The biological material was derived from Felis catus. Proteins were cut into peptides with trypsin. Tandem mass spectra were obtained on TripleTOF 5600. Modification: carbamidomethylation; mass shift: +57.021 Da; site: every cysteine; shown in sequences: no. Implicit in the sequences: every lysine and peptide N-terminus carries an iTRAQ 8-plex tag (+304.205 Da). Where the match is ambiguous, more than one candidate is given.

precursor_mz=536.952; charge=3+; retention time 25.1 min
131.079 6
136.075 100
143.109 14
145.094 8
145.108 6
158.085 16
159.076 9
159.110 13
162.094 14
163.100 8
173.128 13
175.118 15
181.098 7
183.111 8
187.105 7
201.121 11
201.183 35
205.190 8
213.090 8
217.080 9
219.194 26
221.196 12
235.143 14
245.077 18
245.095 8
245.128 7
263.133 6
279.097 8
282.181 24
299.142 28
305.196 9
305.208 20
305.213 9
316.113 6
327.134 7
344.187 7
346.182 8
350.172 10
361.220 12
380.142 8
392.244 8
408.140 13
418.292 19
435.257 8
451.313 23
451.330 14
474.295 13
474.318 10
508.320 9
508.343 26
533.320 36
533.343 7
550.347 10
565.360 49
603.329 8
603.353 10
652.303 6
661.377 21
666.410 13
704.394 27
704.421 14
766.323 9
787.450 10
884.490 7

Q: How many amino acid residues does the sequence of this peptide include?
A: 11 residues long.

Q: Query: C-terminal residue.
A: Arginine (R).

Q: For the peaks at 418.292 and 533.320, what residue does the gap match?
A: Observed 115.028, residue mass 115.027, matched to aspartate (D).

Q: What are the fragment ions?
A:
| m/z | ion |
|---|---|
| 175.118 | y1 |
| 245.128 | y2-NH3 |
| 305.213 | tag ion |
| 344.187 | y3-NH3 |
| 361.220 | y3 |
| 418.292 | b1 |
| 474.295 | y4 |
| 533.320 | b2 |
| 603.353 | y5 |
| 661.377 | b3 |
| 704.394 | y6 |

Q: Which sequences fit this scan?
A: LDQPM(+15.99)TEIVSR 99%

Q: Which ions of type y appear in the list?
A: y1, y3, y4, y5 and y6.

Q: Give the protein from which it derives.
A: Ubiquitin-like modifier-activating enzyme 1 (UBA1, A0ABI7WAR7), residues 1025 to 1035; number of other genes with the same peptide: 2.

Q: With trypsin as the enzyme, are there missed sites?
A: No missed sites.

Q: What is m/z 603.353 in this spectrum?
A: The peak at m/z 603.353 belongs to y5, i.e. the last 5 residues (EIVSR), charge 1+.